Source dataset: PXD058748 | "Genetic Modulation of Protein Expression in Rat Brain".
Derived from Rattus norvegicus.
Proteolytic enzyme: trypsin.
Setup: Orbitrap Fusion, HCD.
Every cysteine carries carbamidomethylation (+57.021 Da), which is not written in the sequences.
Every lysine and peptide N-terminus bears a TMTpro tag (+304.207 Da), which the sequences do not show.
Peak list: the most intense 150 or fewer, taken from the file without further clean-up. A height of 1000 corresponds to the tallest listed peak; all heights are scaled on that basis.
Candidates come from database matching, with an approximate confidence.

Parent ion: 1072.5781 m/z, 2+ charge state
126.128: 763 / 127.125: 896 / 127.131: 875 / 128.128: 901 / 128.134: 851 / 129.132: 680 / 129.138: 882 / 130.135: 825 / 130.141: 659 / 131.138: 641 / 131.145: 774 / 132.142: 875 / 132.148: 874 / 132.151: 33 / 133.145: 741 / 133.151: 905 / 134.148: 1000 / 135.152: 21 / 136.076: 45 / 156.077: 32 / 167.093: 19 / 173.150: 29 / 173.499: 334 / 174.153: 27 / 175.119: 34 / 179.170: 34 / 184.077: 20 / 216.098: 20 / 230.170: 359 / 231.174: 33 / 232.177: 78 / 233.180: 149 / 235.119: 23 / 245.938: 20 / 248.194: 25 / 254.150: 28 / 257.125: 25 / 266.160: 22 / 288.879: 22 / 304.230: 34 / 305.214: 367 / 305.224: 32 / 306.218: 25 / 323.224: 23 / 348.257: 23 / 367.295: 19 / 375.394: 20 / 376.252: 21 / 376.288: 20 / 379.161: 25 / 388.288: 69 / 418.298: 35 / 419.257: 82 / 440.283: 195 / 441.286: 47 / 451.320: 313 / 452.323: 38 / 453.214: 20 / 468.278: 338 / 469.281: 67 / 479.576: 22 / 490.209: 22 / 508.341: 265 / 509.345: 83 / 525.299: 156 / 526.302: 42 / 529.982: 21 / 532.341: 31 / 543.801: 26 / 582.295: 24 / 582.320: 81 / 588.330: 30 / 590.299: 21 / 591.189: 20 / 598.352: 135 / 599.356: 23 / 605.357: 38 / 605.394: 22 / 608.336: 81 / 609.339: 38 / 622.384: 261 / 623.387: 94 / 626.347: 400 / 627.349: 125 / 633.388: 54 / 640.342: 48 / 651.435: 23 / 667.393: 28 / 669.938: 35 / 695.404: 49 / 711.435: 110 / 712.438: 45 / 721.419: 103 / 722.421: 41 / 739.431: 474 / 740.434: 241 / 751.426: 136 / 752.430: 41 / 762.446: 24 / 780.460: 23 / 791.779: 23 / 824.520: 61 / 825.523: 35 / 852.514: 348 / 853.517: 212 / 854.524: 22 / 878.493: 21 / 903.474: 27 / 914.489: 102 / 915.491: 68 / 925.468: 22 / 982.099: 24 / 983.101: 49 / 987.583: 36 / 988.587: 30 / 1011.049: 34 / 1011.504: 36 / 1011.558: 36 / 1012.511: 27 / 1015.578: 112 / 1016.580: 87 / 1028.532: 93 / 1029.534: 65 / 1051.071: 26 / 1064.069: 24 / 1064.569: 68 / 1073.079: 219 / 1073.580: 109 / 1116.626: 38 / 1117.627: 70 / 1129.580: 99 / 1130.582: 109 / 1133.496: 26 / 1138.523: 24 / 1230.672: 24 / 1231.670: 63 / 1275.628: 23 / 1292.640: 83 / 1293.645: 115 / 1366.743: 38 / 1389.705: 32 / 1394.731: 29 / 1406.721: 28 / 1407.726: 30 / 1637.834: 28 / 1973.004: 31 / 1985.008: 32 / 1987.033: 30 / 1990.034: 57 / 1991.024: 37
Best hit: YGTLIYTNYENGK
Confidence in the match: secure, 99%
Other candidates: -
PTMs: only the fixed ones
Molecular formula: C86[13C]14H152N18[15N]4O29
Mass error: -1.4 ppm
Share of listed intensity explained: 85%
Bond coverage: 12 of 12
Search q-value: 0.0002
From protein: Glutathione S-transferase P (Gstp1, P04906)
Location: 104-116
Organism: Rattus norvegicus
Order not shown by the fragments: none
Fragment assignments: 134.148 -> tag reporter; 133.151 -> tag reporter; 128.128 -> tag reporter; 127.125 -> tag reporter; 129.138 -> tag reporter; 127.131 -> tag reporter; 132.142 -> tag reporter; 132.148 -> tag reporter; 128.134 -> tag reporter; 130.135 -> tag reporter; 131.145 -> tag reporter; 126.128 -> tag reporter; 133.145 -> tag reporter; 129.132 -> tag reporter; 130.141 -> tag reporter; 131.138 -> tag reporter; 739.431 -> b4; 626.347 -> b3; 305.214 -> cleaved tag; 852.514 -> b5; 468.278 -> b1; 451.320 -> y1; 508.341 -> y2; 622.384 -> y3; 740.434 -> b4 M+1; 853.517 -> b5 M+1; 440.283 -> a1; 525.299 -> b2; 751.426 -> y4; 598.352 -> a3; 627.349 -> b3 M+1; 1293.645 -> y8 M+1; 1015.578 -> b6; 711.435 -> a4; 1130.582 -> y7 M+1; 721.419 -> b4-H2O; 914.489 -> y5; 1129.580 -> y7; 623.387 -> y3 M+1; 1028.532 -> y6; 1016.580 -> b6 M+1; 509.345 -> y2 M+1; 1292.640 -> y8; 608.336 -> b3-H2O; 915.491 -> y5 M+1; 469.281 -> b1 M+1; 1029.534 -> y6 M+1; 824.520 -> a5; 441.286 -> a1 M+1; 712.438 -> a4 M+1; 136.076 -> immonium Y; 526.302 -> b2 M+1; 752.430 -> y4 M+1; 722.421 -> b4-H2O M+1; 1116.626 -> b7; 609.339 -> b3-H2O M+1; 452.323 -> y1 M+1; 605.357 -> y3-NH3; 987.583 -> a6; 1011.504 -> y6-NH3; 825.523 -> a5 M+1; 132.151 -> tag reporter; 988.587 -> a6 M+1; 1012.511 -> y6-NH3 M+1; 306.218 -> cleaved tag M+1; 379.161 -> internal YTN; 1064.069 -> precursor-NH3^2; 1230.672 -> b8; 1275.628 -> y8-NH3; 599.356 -> a3 M+1; 854.524 -> b5 M+2; 135.152 -> tag reporter; 216.098 -> internal TN